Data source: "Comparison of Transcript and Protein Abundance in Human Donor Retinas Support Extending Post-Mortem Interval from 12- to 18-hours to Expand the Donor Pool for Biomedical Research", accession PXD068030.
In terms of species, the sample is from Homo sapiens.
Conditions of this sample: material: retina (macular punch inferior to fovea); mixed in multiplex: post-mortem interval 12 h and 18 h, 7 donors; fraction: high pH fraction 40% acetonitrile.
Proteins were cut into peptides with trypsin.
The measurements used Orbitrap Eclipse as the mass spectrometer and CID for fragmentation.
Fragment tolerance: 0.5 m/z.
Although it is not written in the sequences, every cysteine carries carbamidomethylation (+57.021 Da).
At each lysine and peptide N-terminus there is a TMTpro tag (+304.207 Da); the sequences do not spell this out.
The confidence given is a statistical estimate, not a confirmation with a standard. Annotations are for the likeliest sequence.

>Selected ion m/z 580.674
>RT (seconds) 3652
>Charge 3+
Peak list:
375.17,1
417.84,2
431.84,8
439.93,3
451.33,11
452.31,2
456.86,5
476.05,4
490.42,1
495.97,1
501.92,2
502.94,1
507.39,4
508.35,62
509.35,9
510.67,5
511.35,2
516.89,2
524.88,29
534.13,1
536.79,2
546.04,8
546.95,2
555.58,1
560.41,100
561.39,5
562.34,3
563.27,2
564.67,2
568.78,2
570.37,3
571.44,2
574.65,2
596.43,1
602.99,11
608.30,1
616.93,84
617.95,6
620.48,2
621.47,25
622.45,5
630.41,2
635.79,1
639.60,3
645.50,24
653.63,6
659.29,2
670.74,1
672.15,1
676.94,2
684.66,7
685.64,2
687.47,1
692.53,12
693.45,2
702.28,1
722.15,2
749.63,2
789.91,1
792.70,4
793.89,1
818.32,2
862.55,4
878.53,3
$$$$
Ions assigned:
* 451.33 = y1 +K
* 508.35 = y2 +G
* 621.47 = y3 +I
* 692.53 = y4 +A
* 878.53 = y5 +W
* 439.93 = y5^2
* 862.55 = b5
* 524.88 = b6^2 +W
* 560.41 = b7^2 +A
* 616.93 = b8^2 +I
* 645.50 = b9^2 +G
* 511.35 = b2-H2O
* 452.31 = y1 M+1
* 509.35 = y2 M+1
* 622.45 = y3 M+1
* 693.45 = y4 M+1
Sequence: HSGYLWAIGK [0.99]
Calculated monoisotopic mass: 1739.0016 Da
Protein: Calcium-dependent secretion activator 1 (CADPS, Q9ULU8)
Location: 524-533
Taxon: Homo sapiens